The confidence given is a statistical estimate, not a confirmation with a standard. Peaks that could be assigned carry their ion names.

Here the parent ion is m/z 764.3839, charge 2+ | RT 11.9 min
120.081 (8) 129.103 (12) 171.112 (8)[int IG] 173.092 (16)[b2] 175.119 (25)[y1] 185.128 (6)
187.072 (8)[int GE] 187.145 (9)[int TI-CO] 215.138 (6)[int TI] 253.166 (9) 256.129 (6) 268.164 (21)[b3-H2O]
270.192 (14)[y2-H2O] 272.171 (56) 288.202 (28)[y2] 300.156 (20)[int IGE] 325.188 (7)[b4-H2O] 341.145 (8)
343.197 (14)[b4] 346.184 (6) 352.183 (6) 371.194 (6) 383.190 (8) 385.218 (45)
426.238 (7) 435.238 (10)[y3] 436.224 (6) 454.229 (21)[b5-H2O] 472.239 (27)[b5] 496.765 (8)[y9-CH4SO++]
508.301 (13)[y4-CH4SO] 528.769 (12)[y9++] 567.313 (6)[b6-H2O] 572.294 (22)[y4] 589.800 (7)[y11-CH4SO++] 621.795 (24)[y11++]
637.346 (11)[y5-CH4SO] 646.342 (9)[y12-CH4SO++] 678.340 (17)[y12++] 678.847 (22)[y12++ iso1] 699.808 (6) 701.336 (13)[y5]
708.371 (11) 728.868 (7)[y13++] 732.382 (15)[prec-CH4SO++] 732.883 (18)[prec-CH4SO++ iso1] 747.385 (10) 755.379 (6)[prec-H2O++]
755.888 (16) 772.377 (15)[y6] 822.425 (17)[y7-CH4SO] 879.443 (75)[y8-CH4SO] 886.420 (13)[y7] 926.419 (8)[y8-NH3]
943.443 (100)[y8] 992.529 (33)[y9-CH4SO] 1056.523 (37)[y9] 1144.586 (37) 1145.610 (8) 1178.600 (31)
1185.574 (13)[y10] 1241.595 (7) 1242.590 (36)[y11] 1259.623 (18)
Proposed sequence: ATIGEIGNAEHM(+15.99)LR (fairly high); ATLGEIGNAEHM(+15.99)LR (very low)
Mass alone cannot separate the I and L versions.
Theoretical neutral mass: 1526.7511 Da | Intensity explained: 70% | Cleavages seen: 13 of 13 | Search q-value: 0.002 | Observed mass: 1526.753 Da

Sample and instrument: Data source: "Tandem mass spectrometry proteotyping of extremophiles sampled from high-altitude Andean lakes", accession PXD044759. The sample: organism: unclassified Chromatiaceae bacterium; strain: isolate SS13; material: cells. Peptides were produced with trypsin as the protease. Tandem mass spectra were obtained on Q Exactive HF.